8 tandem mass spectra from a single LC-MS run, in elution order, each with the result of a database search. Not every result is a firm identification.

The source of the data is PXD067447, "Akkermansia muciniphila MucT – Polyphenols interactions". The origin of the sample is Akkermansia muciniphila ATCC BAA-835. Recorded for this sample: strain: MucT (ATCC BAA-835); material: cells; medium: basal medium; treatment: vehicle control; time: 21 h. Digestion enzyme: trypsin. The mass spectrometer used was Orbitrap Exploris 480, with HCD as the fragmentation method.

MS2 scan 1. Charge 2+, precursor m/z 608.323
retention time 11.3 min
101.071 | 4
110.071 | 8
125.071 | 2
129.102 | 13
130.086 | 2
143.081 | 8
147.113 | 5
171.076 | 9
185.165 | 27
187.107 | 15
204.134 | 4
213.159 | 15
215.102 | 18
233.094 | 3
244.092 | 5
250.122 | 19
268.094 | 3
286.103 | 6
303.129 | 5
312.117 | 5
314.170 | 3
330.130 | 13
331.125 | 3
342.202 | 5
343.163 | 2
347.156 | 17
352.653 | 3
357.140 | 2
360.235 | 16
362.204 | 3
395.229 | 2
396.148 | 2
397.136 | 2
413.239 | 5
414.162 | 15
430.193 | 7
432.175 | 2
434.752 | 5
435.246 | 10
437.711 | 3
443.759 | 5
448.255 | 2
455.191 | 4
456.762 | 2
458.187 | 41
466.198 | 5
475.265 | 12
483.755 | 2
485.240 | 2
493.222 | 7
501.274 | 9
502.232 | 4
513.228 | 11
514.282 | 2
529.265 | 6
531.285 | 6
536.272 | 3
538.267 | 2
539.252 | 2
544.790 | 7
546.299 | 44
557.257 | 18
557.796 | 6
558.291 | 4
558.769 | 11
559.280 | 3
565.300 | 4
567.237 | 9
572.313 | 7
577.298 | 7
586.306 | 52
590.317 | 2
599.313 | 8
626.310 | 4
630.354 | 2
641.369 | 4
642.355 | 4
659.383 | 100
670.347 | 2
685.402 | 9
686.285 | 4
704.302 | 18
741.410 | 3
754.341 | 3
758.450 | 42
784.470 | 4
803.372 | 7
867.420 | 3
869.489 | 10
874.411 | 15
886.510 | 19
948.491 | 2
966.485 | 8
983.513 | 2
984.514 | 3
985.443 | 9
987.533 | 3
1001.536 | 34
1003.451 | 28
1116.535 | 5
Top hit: (+26)-TSDQVLADRGK
Conf.: 90%
Bond coverage: 10 of 10; Measured neutral mass: 1214.631 Da
Ion assignments: Q immonium (101.071) | y1-H2O (129.102) | y1-NH3 (130.086) | y1 (147.113) | int(VL-CO) (185.165) | a2 (187.107) | y2 (204.134) | int(VL) (213.159) | b2 (215.102) | int(DQ) (244.092) | b3-H2O (312.117) | b3 (330.130) | int(SDQ) (331.125) | int(DQV) (343.163) | y3 (360.235) | a4 (430.193) | y8-H2O++ (434.752) | y8-NH3++ (435.246) | y8++ (443.759) | b4 (458.187) | y4 (475.265) | y9++ (501.274) | a5 (529.265) | y10-NH3++ (536.272) | y10++ (544.790) | y5 (546.299) | b5 (557.257) | parent-H2O++ (599.313) | y6-H2O (641.369) | y6-NH3 (642.355) | y6 (659.383) | b6 (670.347) | y7 (758.450) | y8-NH3 (869.489) | y8 (886.510) | y9-NH3 (984.514) | y9 (1001.536)

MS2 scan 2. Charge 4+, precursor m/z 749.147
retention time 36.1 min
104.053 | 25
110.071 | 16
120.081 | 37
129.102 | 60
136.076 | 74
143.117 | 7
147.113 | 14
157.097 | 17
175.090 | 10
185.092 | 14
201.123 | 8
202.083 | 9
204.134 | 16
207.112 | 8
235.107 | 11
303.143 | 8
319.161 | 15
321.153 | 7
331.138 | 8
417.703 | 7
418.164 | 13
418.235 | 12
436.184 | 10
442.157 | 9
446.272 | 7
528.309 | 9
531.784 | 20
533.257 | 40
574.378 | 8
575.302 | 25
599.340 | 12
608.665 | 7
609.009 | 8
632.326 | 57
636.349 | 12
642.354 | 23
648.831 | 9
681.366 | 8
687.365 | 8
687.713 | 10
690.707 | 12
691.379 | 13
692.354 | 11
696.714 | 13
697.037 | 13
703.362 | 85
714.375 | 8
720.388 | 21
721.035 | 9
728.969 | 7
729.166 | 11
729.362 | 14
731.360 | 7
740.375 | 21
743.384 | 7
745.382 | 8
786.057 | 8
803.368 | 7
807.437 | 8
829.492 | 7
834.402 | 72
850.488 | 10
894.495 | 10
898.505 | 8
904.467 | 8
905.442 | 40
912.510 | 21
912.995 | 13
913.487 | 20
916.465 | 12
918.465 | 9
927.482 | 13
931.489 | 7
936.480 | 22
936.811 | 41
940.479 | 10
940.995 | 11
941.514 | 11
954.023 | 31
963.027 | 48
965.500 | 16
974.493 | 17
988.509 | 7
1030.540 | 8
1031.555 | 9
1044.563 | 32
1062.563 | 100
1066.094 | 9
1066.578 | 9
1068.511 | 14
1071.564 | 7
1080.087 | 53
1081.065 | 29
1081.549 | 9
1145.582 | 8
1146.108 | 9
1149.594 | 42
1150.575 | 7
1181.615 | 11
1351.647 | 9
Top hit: SPESLKEFLKNRPSPLTYAMAVDVDGK via the M+1 peak
Conf.: 99%
Bond coverage: 16 of 26; Measured neutral mass: 2992.559 Da (M+1 peak)
Ion assignments: M immonium (104.053) | F immonium (120.081) | y1-H2O (129.102) | Y immonium (136.076) | y1 (147.113) | a2 (157.097) | b2 (185.092) | int(SL) (201.123) | y2 (204.134) | int(YA-CO) (207.112) | int(YA) (235.107) | y3 (319.161) | y8++ (417.703) | y4 (418.235) | y5 (533.257) | b16+++ (608.665) | y6 (632.326) | b6 (642.354) | b18+++ (696.714) | y7 (703.362) | b19+++ (720.388) | b14++ (807.437) | y8 (834.402) | y9 (905.442) | b16++ (912.510) | b8 (918.465) | b17-H2O++ (954.023) | b17++ (963.027) | b9 (1031.555) | b18++ (1044.563) | y10 (1068.511) | b19-NH3++ (1071.564) | b19++ (1080.087)

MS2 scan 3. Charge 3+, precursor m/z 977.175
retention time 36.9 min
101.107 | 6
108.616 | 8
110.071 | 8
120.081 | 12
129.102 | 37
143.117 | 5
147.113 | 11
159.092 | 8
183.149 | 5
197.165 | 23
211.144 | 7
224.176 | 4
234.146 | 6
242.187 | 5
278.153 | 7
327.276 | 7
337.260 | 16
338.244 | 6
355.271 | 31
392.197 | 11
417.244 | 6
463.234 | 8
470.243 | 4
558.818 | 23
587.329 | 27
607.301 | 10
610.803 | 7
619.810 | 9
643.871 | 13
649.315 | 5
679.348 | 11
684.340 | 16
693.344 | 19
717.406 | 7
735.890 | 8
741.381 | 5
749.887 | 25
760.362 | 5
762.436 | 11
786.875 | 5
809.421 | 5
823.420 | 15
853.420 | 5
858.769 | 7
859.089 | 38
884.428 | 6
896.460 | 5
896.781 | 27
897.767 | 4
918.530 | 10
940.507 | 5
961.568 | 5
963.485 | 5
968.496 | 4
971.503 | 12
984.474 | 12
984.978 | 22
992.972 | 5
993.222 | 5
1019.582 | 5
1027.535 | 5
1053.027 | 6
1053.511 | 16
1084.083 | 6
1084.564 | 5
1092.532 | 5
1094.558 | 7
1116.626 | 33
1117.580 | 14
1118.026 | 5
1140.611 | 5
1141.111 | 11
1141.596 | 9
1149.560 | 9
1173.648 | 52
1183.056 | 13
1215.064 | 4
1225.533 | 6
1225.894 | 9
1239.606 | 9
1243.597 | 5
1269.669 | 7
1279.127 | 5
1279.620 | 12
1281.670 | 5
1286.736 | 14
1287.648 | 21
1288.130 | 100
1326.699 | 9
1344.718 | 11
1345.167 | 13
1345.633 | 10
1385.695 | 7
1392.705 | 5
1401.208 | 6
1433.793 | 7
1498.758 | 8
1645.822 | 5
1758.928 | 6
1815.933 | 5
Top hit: KLLPLMQHPALDRGDFYGLN(deam)WANMK
Conf.: 25%
Alternatives: KLLPLMQHPALDR(cit)GDFYGLNWANMK (5%)
Measured neutral mass: 2928.503 Da
Ion assignments, assuming the first: a1 (101.107) | H immonium (110.071) | F immonium (120.081) | y1-H2O (129.102) | y1 (147.113) | W immonium (159.092) | b2-H2O (224.176) | b2 (242.187) | y2 (278.153) | a3 (327.276) | b3-H2O (337.260) | b3-NH3 (338.244) | b3 (355.271) | y3 (392.197) | y4 (463.234) | int(PLMQ) (470.243) | y5 (649.315) | y13++ (786.875) | y22+++ (859.089) | y23+++ (896.781) | b8 (961.568) | parent-NH3+++ (971.503) | y17++ (984.978) | y18++ (1053.511) | b20++ (1141.111) | y20++ (1183.056) | y21++ (1239.606) | b22++ (1269.669) | y22-H2O++ (1279.127) | y22-NH3++ (1279.620) | y22++ (1288.130) | b23++ (1326.699) | y24-NH3++ (1392.705) | y24++ (1401.208) | b16-NH3 (1815.933)

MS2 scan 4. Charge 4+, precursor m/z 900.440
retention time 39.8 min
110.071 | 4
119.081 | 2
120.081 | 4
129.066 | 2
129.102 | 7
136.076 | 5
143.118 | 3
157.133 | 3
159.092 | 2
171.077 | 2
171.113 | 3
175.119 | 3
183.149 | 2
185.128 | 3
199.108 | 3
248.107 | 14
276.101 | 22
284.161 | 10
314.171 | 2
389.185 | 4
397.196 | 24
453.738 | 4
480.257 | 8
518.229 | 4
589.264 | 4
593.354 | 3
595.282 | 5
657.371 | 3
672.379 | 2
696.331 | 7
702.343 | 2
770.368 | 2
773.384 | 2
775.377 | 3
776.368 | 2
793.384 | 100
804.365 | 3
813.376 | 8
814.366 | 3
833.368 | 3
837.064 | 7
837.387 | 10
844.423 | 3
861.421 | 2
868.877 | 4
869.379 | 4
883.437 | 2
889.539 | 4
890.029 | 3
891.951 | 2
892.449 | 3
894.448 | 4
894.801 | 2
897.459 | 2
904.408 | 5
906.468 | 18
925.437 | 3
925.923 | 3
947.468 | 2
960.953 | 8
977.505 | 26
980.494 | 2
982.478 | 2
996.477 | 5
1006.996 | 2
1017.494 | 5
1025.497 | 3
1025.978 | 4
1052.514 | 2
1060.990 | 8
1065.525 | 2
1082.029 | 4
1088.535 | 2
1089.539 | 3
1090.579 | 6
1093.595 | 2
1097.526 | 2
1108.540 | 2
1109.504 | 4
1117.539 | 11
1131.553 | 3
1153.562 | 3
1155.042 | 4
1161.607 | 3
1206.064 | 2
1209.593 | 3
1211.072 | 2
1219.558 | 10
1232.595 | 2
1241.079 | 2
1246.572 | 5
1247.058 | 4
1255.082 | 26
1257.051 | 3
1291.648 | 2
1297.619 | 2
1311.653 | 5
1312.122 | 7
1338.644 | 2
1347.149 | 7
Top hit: TC(pam)IEALAAACGHTQSLHTNSLDEAIALPTDFSAR
Conf.: 75%
Measured neutral mass: 3597.731 Da
Ion assignments: H immonium (110.071) | F immonium (120.081) | int(AL-CO) (157.133) | int(PT-CO) (171.113) | y1 (175.119) | int(AL) (185.128) | int(PT) (199.108) | a2 (248.107) | b2 (276.101) | int(IEA) (314.171) | b3 (389.185) | y7++ (397.196) | y8++ (453.738) | y4 (480.257) | b4 (518.229) | b5 (589.264) | y5 (595.282) | y6 (696.331) | b6 (702.343) | b22+++ (770.368) | b7 (773.384) | y7-H2O (775.377) | y7-NH3 (776.368) | y7 (793.384) | b23+++ (813.376) | b24+++ (837.064) | b8 (844.423) | b9-H2O (897.459) | y8 (906.468) | y9 (977.505) | y10 (1090.579) | b21++ (1097.526) | y32+++ (1108.540) | b22++ (1155.042) | b23++ (1219.558) | b24-NH3++ (1246.572) | b24++ (1255.082) | b26++ (1347.149)

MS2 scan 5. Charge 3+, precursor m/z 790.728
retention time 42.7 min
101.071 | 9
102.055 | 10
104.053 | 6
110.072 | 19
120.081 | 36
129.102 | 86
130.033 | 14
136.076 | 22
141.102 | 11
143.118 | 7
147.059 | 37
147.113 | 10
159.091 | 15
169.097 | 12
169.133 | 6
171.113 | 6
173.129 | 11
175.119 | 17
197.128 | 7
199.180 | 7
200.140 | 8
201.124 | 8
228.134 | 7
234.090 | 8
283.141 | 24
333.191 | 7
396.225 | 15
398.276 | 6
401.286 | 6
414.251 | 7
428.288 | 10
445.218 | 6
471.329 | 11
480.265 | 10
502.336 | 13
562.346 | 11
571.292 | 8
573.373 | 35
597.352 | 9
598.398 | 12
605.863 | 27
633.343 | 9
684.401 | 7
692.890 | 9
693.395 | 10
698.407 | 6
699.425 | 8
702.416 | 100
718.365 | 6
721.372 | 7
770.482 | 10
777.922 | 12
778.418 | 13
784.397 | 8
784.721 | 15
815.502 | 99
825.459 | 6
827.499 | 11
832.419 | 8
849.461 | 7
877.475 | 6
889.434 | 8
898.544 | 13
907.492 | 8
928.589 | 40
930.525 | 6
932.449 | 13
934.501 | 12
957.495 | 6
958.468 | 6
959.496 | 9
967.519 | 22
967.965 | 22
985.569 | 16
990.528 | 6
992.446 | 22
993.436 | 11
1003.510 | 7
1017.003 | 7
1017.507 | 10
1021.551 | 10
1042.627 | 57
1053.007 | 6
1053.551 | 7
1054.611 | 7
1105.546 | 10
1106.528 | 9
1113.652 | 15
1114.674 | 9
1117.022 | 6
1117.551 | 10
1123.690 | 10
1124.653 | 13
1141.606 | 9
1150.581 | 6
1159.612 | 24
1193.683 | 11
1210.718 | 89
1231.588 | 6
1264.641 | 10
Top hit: WRLDFNGCLNENDALKFWK via the M+1 peak
Conf.: 90%
Bond coverage: 12 of 18; Measured neutral mass: 2369.162 Da (M+1 peak)
Ion assignments: E immonium (102.055) | F immonium (120.081) | y1-H2O (129.102) | y1 (147.113) | W immonium (159.091) | y2 (333.191) | b7++ (445.218) | y3 (480.265) | b4 (571.292) | b5 (718.365) | parent-H2O+++ (784.397) | parent-NH3+++ (784.721) | b6 (832.419) | b7 (889.434) | y7 (907.492) | b8 (992.446) | y8 (1021.551) | b9 (1105.546) | y9 (1150.581) | y10 (1264.641)

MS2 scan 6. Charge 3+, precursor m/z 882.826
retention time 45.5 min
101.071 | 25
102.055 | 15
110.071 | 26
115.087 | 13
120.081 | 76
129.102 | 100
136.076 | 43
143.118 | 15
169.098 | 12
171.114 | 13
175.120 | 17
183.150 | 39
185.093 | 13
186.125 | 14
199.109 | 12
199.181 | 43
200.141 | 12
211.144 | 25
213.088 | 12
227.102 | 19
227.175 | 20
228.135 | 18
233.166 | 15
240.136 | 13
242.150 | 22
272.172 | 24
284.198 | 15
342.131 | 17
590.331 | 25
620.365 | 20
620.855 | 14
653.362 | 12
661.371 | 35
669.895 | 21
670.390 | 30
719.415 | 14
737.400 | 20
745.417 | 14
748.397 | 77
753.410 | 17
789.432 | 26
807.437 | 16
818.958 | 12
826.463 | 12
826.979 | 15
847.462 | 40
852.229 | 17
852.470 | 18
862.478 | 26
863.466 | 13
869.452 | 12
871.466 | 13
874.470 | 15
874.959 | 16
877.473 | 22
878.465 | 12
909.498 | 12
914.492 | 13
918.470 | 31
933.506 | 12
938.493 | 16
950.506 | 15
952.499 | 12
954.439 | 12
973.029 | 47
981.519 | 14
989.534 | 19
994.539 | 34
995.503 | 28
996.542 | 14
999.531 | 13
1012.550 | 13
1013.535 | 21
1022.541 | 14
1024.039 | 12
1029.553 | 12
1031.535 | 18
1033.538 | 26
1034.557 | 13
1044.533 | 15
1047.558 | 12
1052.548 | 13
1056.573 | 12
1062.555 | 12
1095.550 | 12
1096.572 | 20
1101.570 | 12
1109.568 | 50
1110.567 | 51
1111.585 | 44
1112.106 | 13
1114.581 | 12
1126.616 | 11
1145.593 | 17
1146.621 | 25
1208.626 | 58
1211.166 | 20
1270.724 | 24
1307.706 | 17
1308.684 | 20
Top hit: LLGNGTLTKN(deam)LNVVVDFVSASAREK
Conf.: 35%
Alternatives: LLGNGTLTKNLNVVVDFVSASAREK via the M+1 peak (25%); LLGN(deam)GTLTKNLNVVVDFVSASAREK (15%); LLGNGTLTKNLN(deam)VVVDFVSASAREK (10%)
Measured neutral mass: 2645.456 Da
Ion assignments, assuming the first: E immonium (102.055) | F immonium (120.081) | y1-H2O (129.102) | a2 (199.181) | b2 (227.175) | b3 (284.198) | y5 (590.331) | b12++ (620.855) | y6 (661.371) | b13++ (670.390) | y7 (748.397) | b8-NH3 (753.410) | y23+++ (807.437) | b16++ (826.979) | y8 (847.462) | y16++ (874.959) | y18++ (989.534) | y9 (994.539) | b10-NH3 (996.542) | y10 (1109.568) | y10 isotope (1110.567) | y11 (1208.626) | y12 (1307.706)

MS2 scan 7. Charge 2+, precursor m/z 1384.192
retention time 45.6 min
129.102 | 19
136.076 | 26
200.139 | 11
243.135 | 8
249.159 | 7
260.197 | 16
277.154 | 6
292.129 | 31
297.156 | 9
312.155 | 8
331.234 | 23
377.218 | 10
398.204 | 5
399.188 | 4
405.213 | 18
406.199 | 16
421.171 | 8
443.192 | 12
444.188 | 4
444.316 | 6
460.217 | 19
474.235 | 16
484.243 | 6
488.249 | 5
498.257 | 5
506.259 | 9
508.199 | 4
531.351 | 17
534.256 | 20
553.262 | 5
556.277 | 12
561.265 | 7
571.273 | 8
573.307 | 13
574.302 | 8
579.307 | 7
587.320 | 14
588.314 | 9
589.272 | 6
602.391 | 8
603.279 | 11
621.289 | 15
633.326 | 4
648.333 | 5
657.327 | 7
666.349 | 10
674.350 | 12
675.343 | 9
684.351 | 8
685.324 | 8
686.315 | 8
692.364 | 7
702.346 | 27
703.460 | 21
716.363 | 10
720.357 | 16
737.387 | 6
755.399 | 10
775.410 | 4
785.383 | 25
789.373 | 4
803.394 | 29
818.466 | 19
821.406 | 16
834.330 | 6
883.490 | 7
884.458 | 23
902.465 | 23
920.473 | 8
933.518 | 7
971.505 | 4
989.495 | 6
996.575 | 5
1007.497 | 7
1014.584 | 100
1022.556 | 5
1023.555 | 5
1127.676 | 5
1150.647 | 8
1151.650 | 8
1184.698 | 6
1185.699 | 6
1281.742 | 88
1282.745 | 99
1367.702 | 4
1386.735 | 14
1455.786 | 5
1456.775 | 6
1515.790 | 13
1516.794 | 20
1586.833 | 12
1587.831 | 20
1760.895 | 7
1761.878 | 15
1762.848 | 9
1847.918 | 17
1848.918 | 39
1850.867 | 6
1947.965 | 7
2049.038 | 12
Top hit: GAYIESVTVSC(pam)AMCPGLPVDTASIAKL
Conf.: 75%
Measured neutral mass: 2766.369 Da
Ion assignments: Y immonium (136.076) | int(AK) (200.139) | int(IE) (243.135) | int(YI-CO) (249.159) | y2 (260.197) | int(YI) (277.154) | b3 (292.129) | int(PVD) (312.155) | y3 (331.234) | a4 (377.218) | b4 (405.213) | int(YIE) (406.199) | y4 (444.316) | int(PVDTA) (484.243) | a5 (506.259) | y5 (531.351) | b5 (534.256) | int(PVDTAS) (571.273) | y6 (602.391) | b6-H2O (603.279) | b6 (621.289) | a7 (692.364) | b7-H2O (702.346) | b7 (720.357) | b8-H2O (803.394) | y8 (818.466) | b8 (821.406) | b9-H2O (902.465) | b9 (920.473) | b10-H2O (989.495) | y10-H2O (996.575) | b10 (1007.497) | y10 (1014.584) | y11 (1127.676) | y12 (1184.698) | y12 isotope (1185.699) | y13 (1281.742) | y13 isotope (1282.745) | y15 (1515.790) | y15 isotope (1516.794) | y16 (1586.833) | y16 isotope (1587.831) | y17 (1760.895) | y18 (1847.918) | b18 (1850.867)

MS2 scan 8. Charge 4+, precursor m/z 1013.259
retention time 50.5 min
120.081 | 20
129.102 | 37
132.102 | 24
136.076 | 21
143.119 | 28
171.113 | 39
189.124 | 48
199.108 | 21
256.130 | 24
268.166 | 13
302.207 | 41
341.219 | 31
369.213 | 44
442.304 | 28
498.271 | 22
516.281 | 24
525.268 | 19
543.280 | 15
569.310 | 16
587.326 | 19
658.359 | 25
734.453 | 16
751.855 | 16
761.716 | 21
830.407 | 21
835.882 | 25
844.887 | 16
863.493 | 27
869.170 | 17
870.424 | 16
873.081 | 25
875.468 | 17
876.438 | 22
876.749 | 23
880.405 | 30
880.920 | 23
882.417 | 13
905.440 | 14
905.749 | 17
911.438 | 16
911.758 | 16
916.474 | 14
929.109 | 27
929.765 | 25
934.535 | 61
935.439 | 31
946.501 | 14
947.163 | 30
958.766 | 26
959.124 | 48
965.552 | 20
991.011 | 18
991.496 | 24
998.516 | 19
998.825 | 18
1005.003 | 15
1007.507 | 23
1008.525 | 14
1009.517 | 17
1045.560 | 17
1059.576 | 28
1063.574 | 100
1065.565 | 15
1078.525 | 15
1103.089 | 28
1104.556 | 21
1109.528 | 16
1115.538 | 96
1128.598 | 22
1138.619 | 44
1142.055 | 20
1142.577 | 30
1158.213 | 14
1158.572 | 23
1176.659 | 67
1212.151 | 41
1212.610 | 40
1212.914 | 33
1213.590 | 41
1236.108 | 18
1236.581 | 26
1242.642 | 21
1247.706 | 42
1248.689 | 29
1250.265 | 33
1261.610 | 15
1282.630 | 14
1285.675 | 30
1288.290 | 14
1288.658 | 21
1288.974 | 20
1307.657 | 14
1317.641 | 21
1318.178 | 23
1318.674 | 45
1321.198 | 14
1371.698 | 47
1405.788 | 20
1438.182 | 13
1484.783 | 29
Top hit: TPGLFAAGDVADPHYRQAISSAGMGC(pam)SAAIEAERYLLGL
Conf.: 80%
Measured neutral mass: 4049.007 Da
Ion assignments: F immonium (120.081) | y1 (132.102) | Y immonium (136.076) | a2 (171.113) | y2 (189.124) | b2 (199.108) | b3 (256.130) | int(PGL) (268.166) | y3 (302.207) | a4 (341.219) | b4 (369.213) | b5-H2O (498.271) | b5 (516.281) | b6-H2O (569.310) | b6 (587.326) | b7 (658.359) | y6 (734.453) | b23+++ (761.716) | b9 (830.407) | y7 (863.493) | b26+++ (882.417) | b27+++ (911.438) | y8 (934.535) | b29+++ (958.766) | b19++ (991.011) | y9-H2O (1045.560) | y9 (1063.574) | b22-H2O++ (1104.556) | b12 (1115.538) | b23++ (1142.055) | b34+++ (1158.213) | y10 (1176.659) | b13 (1212.610) | b25++ (1236.108) | y11 (1247.706) | b36+++ (1250.265) | y13 (1405.788)